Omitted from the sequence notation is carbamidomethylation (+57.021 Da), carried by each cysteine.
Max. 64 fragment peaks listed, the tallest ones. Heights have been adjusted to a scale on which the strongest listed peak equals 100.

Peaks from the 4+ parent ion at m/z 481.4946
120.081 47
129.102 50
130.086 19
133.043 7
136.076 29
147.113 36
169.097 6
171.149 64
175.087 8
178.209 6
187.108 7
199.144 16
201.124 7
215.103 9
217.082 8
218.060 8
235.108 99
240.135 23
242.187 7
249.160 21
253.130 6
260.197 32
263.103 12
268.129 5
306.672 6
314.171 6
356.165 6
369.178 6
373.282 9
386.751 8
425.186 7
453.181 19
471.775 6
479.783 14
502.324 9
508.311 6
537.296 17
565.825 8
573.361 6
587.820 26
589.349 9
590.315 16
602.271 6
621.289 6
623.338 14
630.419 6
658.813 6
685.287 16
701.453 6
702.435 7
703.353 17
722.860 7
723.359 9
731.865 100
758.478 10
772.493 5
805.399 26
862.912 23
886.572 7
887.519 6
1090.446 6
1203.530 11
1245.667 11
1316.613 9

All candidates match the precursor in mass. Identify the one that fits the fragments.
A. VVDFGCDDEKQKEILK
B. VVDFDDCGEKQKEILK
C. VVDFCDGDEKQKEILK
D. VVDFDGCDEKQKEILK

Answer: A
Matches among the b and y ions: 17 for A, 13 for B, 15 for C and 14 for D.

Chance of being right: 0.99
Fragment annotation: 147.113 y1, 260.197 y2, 373.282 y3, 502.324 y4, 630.419 y5, 758.478 y6, 886.572 y7, 508.311 y8^2, 565.825 y9^2, 1245.667 y10, 623.338 y10^2, 703.353 y11^2, 731.865 y12^2, 805.399 y13^2, 862.912 y14^2, 199.144 b2, 314.171 b3, 129.102 y1-H2O, 130.086 y1-NH3, 242.187 y2-H2O, 722.860 y12-H2O^2, 171.149 a2, 187.108 int(VD-CO), 215.103 int(VD), 218.060 int(GC), 235.108 int(DF-CO), 263.103 int(DF), 120.081 immonium F, 133.043 immonium C(cam), 723.359 y12-H2O^2 isotope